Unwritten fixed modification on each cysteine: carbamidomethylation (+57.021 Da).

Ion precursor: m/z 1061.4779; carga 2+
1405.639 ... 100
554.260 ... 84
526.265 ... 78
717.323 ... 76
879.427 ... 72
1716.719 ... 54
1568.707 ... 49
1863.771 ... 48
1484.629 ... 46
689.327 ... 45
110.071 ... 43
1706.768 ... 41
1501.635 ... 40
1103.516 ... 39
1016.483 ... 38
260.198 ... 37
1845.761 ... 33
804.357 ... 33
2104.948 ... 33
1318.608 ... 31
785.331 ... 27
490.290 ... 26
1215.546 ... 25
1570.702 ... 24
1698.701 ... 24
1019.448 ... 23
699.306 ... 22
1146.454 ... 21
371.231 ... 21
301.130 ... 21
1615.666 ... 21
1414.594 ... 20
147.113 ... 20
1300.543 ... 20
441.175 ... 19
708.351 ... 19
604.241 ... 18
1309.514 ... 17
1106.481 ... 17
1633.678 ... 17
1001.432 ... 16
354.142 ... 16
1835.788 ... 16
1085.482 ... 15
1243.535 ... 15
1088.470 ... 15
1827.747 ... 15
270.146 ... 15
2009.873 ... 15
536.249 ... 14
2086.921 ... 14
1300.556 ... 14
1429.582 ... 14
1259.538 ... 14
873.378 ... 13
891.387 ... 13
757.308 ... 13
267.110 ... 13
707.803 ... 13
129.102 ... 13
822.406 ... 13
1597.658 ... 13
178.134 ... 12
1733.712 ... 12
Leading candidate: LSSEHYSSQSHGNSMTELK (prob. 99%)
Matched intensity: 69% | Source protein: AF4/FMR2 family member 4 (AFF4, Q9UHB7) | Protein's organism: Homo sapiens | Stretches of unproven order: L1-H5
Ion assignments:
1405.639 ... 100 (y13)
554.260 ... 84 (b5)
526.265 ... 78 (a5)
717.323 ... 76 (b6)
879.427 ... 72 (y8)
1716.719 ... 54 (none)
1568.707 ... 49 (y14)
1863.771 ... 48 (none)
1484.629 ... 46 (none)
689.327 ... 45 (a6)
110.071 ... 43 (immonium H)
1706.768 ... 41 (none)
1501.635 ... 40 (b14)
1103.516 ... 39 (y10)
1016.483 ... 38 (y9)
260.198 ... 37 (y2)
1845.761 ... 33 (b17-NH3)
804.357 ... 33 (b7)
2104.948 ... 33 (none)
1318.608 ... 31 (y12)
785.331 ... 27 (none)
490.290 ... 26 (y4)
1215.546 ... 25 (a11)
1570.702 ... 24 (none)
1698.701 ... 24 (none)
1019.448 ... 23 (b9)
699.306 ... 22 (b6-H2O)
1146.454 ... 21 (none)
371.231 ... 21 (y3-H2O)
301.130 ... 21 (int HY)
1615.666 ... 21 (b15-NH3)
1414.594 ... 20 (b13)
147.113 ... 20 (y1)
1300.543 ... 20 (none)
441.175 ... 19 (int SSEH)
708.351 ... 19 (none)
604.241 ... 18 (none)
1309.514 ... 17 (none)
1106.481 ... 17 (b10)
1633.678 ... 17 (none)
1001.432 ... 16 (b9-H2O)
354.142 ... 16 (int SEH)
1835.788 ... 16 (none)
1085.482 ... 15 (none)
1243.535 ... 15 (b11)
1088.470 ... 15 (b10-H2O)
1827.747 ... 15 (none)
270.146 ... 15 (b3-H2O)
2009.873 ... 15 (none)
536.249 ... 14 (b5-H2O)
2086.921 ... 14 (none)
1300.556 ... 14 (b12)
1429.582 ... 14 (none)
1259.538 ... 14 (none)
873.378 ... 13 (b8-H2O)
891.387 ... 13 (b8)
757.308 ... 13 (none)
267.110 ... 13 (int EH)
707.803 ... 13 (b13^2)
129.102 ... 13 (y1-H2O)
822.406 ... 13 (y7)
1597.658 ... 13 (none)
178.134 ... 12 (none)
1733.712 ... 12 (b16)

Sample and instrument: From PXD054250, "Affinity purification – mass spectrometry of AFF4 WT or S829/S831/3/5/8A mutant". The material is from Homo sapiens. Enzymatic digestion was performed using trypsin. The mass spectrometer was Orbitrap Fusion Lumos. Fragments with a clear isotope pattern were recalculated as singly charged ions.